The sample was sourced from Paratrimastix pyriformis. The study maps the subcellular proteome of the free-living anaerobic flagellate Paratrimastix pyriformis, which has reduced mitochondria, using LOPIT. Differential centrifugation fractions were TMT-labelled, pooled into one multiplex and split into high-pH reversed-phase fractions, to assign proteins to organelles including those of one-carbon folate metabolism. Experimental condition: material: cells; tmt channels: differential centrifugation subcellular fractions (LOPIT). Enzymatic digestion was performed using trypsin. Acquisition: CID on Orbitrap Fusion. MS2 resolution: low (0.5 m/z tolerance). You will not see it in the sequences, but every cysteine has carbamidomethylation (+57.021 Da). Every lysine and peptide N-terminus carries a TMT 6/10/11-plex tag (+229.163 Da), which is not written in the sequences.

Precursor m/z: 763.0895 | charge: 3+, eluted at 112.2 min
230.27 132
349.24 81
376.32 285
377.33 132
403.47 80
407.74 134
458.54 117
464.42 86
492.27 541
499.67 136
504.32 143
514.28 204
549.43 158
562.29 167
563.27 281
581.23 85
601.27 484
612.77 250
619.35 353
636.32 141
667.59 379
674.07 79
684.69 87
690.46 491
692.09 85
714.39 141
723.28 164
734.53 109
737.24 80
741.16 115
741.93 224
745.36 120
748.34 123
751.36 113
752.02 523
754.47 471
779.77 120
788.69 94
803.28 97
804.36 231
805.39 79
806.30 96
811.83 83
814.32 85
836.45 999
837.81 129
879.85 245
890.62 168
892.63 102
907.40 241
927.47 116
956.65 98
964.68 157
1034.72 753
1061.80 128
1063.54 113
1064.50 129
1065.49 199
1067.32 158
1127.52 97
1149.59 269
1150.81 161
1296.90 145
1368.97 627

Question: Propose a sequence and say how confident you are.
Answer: QSVAQALAEVEQHYQK (confidence 99%)

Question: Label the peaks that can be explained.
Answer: 376.32 is y1, 504.32 is y2, 667.59 is y3, 804.36 is y4, 1061.80 is y6, 492.27 is y10³⁺, 814.32 is b6, 927.47 is b7, 1127.52 is b9, 892.63 is b14²⁺, 956.65 is b15²⁺ or y15-H2O²⁺, 805.39 is y4+i

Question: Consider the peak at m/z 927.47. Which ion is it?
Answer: m/z: 927.47 | Ion: b7 | Description: the first 7 residues (QSVAQAL), charge 1+

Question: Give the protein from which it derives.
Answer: ATP-dependent RNA helicase DOB1 (PAPYR_3393, A0ABQ8UMG4), residues 875 to 890.